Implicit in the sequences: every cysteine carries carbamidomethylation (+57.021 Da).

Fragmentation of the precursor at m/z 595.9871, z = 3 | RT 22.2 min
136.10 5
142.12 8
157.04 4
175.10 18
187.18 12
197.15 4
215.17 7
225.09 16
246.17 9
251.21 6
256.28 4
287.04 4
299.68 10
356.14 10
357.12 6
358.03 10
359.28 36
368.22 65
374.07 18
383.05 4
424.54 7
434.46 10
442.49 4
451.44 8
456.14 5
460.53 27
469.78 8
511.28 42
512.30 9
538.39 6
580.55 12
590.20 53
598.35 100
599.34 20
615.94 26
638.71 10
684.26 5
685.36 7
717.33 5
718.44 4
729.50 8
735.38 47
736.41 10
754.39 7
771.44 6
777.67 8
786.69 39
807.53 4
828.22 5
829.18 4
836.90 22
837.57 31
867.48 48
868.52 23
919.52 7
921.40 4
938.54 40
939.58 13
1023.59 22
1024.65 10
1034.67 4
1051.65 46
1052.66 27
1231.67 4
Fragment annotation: 175.10 -> y1 +R; 246.17 -> y2 +A; 511.28 -> y4 +HQ; 256.28 -> y4^2+; 598.35 -> y5 +S; 299.68 -> y5^2+; 735.38 -> y6 +H; 368.22 -> y6^2+; 919.52 -> y8 +AL; 460.53 -> y8^2+; 615.94 -> y11^2+ +PVD; 729.50 -> y13^2+ +AR; 786.69 -> y14^2+ +N; 836.90 -> y15^2+ +T; 215.17 -> b2 +LT; 867.48 -> b8; 434.46 -> b8^2+; 938.54 -> b9 +A; 469.78 -> b9^2+; 1051.65 -> b10 +L; 638.71 -> b12^2+ +HS; 157.04 -> y1-18; 356.14 -> y3-18; 717.33 -> y6-18; 451.44 -> y8-18^2+; 197.15 -> b2-18; 538.39 -> b5-18; 187.18 -> a2; 1023.59 -> a10; 590.20 -> precursor-18^3+; 512.30 -> y4 iso1; 599.34 -> y5 iso1; 736.41 -> y6 iso1; 868.52 -> b8 iso1; 939.58 -> b9 iso1; 1052.66 -> b10 iso1
Putative peptide: LTNARPVDALHSHQAR (firm)
Mods: none
Formula: C75H124N28O23
Theoretical neutral mass: 1784.9394 Da
Precursor error: +0.0 ppm
Matched intensity: 77%
Backbone bonds with an ion: 11 of 15
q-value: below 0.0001
Species: Mycolicibacterium smegmatis
Precursor neutral mass: 1784.939 Da

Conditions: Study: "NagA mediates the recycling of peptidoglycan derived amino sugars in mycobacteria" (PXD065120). The material is from Mycolicibacterium smegmatis. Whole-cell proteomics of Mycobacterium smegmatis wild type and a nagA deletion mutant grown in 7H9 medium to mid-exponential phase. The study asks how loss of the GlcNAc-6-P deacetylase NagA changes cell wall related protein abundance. Recorded for this sample: material: whole cells; medium: Middlebrook 7H9; time: mid-exponential phase (OD600 0.8); genotype: nagA deletion mutant. The digestion used trypsin. These spectra were measured on Orbitrap Fusion. Fragment m/z values are accurate only to about 0.5.